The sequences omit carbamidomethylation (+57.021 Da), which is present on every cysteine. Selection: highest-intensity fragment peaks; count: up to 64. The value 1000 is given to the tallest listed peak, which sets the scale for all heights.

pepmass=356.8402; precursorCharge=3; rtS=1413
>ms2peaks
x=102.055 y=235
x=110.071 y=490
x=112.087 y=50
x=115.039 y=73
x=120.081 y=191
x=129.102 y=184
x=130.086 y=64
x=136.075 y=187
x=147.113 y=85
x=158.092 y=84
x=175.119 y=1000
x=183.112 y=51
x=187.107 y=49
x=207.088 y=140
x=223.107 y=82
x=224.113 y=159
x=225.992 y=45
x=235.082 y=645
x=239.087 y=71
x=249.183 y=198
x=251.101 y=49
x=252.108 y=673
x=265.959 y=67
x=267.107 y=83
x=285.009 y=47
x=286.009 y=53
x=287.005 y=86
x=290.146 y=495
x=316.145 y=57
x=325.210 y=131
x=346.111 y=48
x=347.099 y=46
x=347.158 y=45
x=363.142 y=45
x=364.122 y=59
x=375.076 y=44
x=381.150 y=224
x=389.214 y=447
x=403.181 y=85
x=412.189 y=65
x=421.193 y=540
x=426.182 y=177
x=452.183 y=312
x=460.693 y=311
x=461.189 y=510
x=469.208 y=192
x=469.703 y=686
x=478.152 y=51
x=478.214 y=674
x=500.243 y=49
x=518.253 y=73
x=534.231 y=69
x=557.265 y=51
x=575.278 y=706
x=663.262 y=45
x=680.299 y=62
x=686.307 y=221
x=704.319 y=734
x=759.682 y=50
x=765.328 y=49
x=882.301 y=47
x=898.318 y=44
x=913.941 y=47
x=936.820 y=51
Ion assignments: immonium E 102.055, immonium H 110.071, immonium R-NH3 112.087, y1-NH3 158.092, y1 175.119, internal NH-CO 224.113, internal NH 252.108, internal HE 267.107, y2 290.146, internal NHE-H2O 363.142, internal NHE 381.150, y3 389.214, y7-H2O²⁺ 412.189, y7²⁺ 421.193, y8-H2O²⁺ 469.208, y8-NH3²⁺ 469.703, y8²⁺ 478.214, y4-H2O 500.243, y4 518.253, b5-NH3 534.231, y5-H2O 557.265, y5 575.278, b6 680.299, y6-H2O 686.307, y6 704.319
Best candidate: INHEGEVN(deam)R
Estimated confidence: 0.99
PTMs: deamidation on N8 | Chemical formula: C43H69N15O17 | Matched intensity: 64% | Bond coverage: 8 of 8

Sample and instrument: This one is from Homo sapiens. Recorded for this sample: material: colorectal tissue, microdissected cells (FFPE); clinical group: adenoma. Digestion: trypsin. The method of fragmentation was HCD.